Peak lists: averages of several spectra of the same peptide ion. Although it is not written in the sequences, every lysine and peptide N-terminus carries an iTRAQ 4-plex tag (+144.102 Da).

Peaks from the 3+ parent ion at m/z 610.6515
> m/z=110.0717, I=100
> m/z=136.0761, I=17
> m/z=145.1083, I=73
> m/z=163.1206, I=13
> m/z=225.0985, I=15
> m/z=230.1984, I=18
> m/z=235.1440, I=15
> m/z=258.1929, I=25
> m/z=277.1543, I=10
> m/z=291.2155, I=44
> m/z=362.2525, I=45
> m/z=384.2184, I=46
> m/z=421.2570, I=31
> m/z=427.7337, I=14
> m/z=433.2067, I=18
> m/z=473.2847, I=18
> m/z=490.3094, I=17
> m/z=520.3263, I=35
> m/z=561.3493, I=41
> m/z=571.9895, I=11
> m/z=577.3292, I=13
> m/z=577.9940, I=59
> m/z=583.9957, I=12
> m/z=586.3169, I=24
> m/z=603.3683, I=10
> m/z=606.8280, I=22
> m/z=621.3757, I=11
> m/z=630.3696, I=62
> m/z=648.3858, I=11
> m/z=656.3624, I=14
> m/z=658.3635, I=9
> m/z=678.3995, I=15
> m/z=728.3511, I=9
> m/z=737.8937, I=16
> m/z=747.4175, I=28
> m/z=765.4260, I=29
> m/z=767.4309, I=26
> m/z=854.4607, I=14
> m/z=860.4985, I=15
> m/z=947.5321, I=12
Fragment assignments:
291.2155: y1+
362.2525: y2+
490.3094: y3+
561.3493: y4+
728.3511: y5+
433.2067: y6++
258.1929: b1+
421.2570: b2+
520.3263: b3+
621.3757: b4+
678.3995: b5+
765.4260: b6+
473.2847: y3-NH3+
630.3696: y5-H3PO4+
767.4309: y6-H3PO4+
384.2184: y6-H3PO4++
854.4607: y7-H3PO4+
427.7337: y7-H3PO4++
606.8280: y11-H3PO4++
656.3624: y12-H3PO4++
737.8937: y13-H3PO4++
603.3683: b4-H2O+
747.4175: b6-H2O+
860.4985: b7-H2O+
947.5321: b8-H2O+
586.3169: b10-H3PO4++
230.1984: a1+
577.9940: precursor-H3PO4+++
225.0985: internal SH
110.0717: immonium H
136.0761: immonium Y
145.1083: tag ion
Shortlist:
- IYVTGSLSHS[Phospho]AQAK	99%
Modifications: phosphorylation on S10
Share of listed intensity explained: 91%
Cleavages seen: 12 of 13
From protein: Vitronectin (Vtn, P29788)
Location: 353-366
Organism: Mus musculus

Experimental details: The sample was prepared from Mus musculus. Fragmented by HCD.